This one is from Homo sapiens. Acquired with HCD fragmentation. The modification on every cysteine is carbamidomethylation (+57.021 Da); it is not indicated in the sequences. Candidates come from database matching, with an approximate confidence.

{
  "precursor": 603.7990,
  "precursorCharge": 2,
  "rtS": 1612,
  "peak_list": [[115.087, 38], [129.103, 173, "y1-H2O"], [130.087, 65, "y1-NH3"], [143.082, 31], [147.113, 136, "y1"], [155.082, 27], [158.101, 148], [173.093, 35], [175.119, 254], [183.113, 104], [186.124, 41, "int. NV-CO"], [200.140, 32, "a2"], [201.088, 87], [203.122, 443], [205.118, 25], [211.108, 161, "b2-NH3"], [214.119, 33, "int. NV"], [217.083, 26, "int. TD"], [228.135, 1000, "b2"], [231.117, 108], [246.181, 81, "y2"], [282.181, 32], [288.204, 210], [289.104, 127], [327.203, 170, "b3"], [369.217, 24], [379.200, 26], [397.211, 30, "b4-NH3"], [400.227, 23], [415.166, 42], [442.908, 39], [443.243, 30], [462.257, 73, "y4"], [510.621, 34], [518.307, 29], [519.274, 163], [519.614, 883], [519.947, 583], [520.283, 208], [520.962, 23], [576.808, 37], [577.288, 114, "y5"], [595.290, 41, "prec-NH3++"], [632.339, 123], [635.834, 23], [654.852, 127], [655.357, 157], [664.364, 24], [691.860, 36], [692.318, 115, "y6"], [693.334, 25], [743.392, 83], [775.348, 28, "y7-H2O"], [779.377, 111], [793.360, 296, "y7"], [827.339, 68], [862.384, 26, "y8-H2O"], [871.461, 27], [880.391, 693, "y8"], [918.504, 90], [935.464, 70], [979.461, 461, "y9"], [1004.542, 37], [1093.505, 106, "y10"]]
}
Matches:
- INVSTDDSEVK: 99%
PTMs: none; Taxon: Homo sapiens